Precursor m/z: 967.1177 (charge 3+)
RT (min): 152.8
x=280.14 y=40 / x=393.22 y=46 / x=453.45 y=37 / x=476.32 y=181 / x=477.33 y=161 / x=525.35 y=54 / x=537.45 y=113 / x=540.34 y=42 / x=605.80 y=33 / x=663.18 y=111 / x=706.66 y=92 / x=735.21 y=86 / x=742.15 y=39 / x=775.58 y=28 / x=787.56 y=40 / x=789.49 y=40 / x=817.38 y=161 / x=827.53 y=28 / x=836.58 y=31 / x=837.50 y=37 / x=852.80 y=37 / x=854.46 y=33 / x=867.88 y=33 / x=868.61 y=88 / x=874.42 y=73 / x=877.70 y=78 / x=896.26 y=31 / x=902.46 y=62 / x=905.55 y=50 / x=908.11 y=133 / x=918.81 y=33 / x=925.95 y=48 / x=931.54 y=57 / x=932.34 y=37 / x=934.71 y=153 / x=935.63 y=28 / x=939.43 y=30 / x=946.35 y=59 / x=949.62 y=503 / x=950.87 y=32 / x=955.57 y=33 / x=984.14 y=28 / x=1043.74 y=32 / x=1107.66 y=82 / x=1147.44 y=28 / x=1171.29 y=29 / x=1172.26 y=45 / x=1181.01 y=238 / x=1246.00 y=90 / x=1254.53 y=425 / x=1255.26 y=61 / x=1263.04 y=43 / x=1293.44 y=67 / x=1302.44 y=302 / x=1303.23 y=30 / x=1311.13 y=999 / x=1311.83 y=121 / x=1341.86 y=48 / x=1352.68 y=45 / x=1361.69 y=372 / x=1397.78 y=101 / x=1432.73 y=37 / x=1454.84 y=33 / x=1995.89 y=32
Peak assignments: 280.14 -> y2 +TC[Carbamidomethyl], 393.22 -> y3 +I, 540.34 -> y4 +F, 525.35 -> b3 +[TMT6plex]-HSA, 905.55 -> b7, 453.45 -> b7 2+, 605.80 -> b10 2+ +SM[Oxidation]A, 663.18 -> b11 2+ +N, 706.66 -> b12 2+ +S, 735.21 -> b13 2+ +G, 934.71 -> b17 2+, 1181.01 -> b21 2+, 1254.53 -> b22 2+ +F, 868.61 -> b16-H2O 2+, 1246.00 -> b22-NH3 2+, 1302.44 -> b23-NH3 2+
Likeliest peptide: [TMT6plex]-HSAPGLLSM[Oxidation]ANSGPSTNGC[Carbamidomethyl]QFFITC[Carbamidomethyl]
Chance of being right: 90%
Runners-up: none found
Modified residues: a TMT 6/10/11-plex tag on the N-terminus, oxidation on M9, carbamidomethylation on C19 and carbamidomethylation on C25; Elemental formula: C120[13C]4H192N33[15N]O40S3; Share of listed intensity explained: 30%; Backbone bonds with an ion: 10 of 24; Organism: Homo sapiens; Measured neutral mass: 2898.331 Da; Residues whose order the peaks leave open: H1-A3, P4-L7, S8-A10, P14-N17, G18-F21, T24-C25

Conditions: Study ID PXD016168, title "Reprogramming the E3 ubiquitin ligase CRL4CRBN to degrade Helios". In terms of species, the sample is from Homo sapiens. Sample conditions: run type: fraction series; strain: Jurkat; material: cells; health: T-cell acute lymphoblastic leukemia cell line; time: 4 hours; tmt channels: vehicle (DMSO) x3, ALV1 1 µM, ALV2 1 µM; fraction: 18. The protease used was trypsin. Instrument: Orbitrap Fusion Lumos (fragmentation by CID). MS2 resolution: low (0.5 m/z tolerance).